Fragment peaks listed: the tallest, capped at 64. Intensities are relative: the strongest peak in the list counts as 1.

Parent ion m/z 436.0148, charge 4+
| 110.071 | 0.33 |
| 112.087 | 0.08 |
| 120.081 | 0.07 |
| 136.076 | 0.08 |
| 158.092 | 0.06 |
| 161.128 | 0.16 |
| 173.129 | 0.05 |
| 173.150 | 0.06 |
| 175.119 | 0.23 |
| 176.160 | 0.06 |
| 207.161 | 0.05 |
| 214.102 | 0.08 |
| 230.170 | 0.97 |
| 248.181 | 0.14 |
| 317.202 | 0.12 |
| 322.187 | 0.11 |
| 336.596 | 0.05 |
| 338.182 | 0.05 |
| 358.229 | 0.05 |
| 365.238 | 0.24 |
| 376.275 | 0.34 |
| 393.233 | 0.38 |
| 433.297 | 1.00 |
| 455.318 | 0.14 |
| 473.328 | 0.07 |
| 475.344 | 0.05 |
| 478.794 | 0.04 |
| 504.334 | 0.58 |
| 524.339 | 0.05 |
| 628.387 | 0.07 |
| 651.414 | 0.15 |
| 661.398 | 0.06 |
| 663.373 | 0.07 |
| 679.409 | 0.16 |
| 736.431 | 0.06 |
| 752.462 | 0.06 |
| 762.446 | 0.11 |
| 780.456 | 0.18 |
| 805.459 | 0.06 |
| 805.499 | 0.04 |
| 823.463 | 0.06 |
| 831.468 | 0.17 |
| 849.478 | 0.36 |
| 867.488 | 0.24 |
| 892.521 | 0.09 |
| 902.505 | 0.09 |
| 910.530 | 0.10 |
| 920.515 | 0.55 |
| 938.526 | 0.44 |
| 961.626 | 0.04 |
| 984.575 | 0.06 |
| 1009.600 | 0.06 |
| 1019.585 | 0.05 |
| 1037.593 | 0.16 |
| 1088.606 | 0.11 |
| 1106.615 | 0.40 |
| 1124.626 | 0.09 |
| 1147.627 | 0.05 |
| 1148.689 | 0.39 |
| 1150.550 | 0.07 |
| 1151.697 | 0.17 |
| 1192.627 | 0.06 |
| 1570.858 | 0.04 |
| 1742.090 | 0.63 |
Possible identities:
- K(tmt)PSHTSAVSIAGK(tmt) - very strong, 99%
Share of listed intensity explained: 59%
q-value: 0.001
Protein: Echinoderm microtubule-associated protein-like 4 (EML4, Q9HC35)
Position in protein: 92-104
Taxon: Homo sapiens
Assigned peaks:
| 110.071 | 0.33 | "imm H"
| 112.087 | 0.08 | "?"
| 120.081 | 0.07 | "?"
| 136.076 | 0.08 | "?"
| 158.092 | 0.06 | "?"
| 161.128 | 0.16 | "?"
| 173.129 | 0.05 | "?"
| 173.150 | 0.06 | "?"
| 175.119 | 0.23 | "?"
| 176.160 | 0.06 | "?"
| 207.161 | 0.05 | "?"
| 214.102 | 0.08 | "?"
| 230.170 | 0.97 | "whole tag"
| 248.181 | 0.14 | "?"
| 317.202 | 0.12 | "?"
| 322.187 | 0.11 | "?"
| 336.596 | 0.05 | "?"
| 338.182 | 0.05 | "?"
| 358.229 | 0.05 | "?"
| 365.238 | 0.24 | "?"
| 376.275 | 0.34 | "y_1"
| 393.233 | 0.38 | "?"
| 433.297 | 1.00 | "y_2"
| 455.318 | 0.14 | "b_2"
| 473.328 | 0.07 | "?"
| 475.344 | 0.05 | "?"
| 478.794 | 0.04 | "?"
| 504.334 | 0.58 | "y_3"
| 524.339 | 0.05 | "b_3-H2O"
| 628.387 | 0.07 | "?"
| 651.414 | 0.15 | "a_4"
| 661.398 | 0.06 | "b_4-H2O"
| 663.373 | 0.07 | "?"
| 679.409 | 0.16 | "b_4"
| 736.431 | 0.06 | "?"
| 752.462 | 0.06 | "a_5"
| 762.446 | 0.11 | "b_5-H2O"
| 780.456 | 0.18 | "b_5"
| 805.459 | 0.06 | "?"
| 805.499 | 0.04 | "?"
| 823.463 | 0.06 | "?"
| 831.468 | 0.17 | "?"
| 849.478 | 0.36 | "b_6-H2O"
| 867.488 | 0.24 | "b_6"
| 892.521 | 0.09 | "?"
| 902.505 | 0.09 | "?"
| 910.530 | 0.10 | "a_7"
| 920.515 | 0.55 | "b_7-H2O"
| 938.526 | 0.44 | "b_7"
| 961.626 | 0.04 | "?"
| 984.575 | 0.06 | "?"
| 1009.600 | 0.06 | "a_8"
| 1019.585 | 0.05 | "b_8-H2O"
| 1037.593 | 0.16 | "b_8"
| 1088.606 | 0.11 | "?"
| 1106.615 | 0.40 | "b_9-H2O"
| 1124.626 | 0.09 | "b_9"
| 1147.627 | 0.05 | "?"
| 1148.689 | 0.39 | "?"
| 1150.550 | 0.07 | "?"
| 1151.697 | 0.17 | "?"
| 1192.627 | 0.06 | "?"
| 1570.858 | 0.04 | "?"
| 1742.090 | 0.63 | "?"

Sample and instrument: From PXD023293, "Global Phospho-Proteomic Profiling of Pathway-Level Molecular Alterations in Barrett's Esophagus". The sample was obtained from Homo sapiens. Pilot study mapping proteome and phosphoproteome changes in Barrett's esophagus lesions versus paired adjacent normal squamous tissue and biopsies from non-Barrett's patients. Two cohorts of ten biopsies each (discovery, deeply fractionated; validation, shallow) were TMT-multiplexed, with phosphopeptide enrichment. Conditions of this sample: material: esophageal biopsy; multiplexed: Barrett's esophagus, paired adjacent normal and non-Barrett's control biopsies. Protein cleavage by trypsin. Measurements were performed with Q Exactive HF-X as the instrument. These are deconvoluted peaks, so an ion of higher charge, the precursor included, can appear at its 1+ m/z.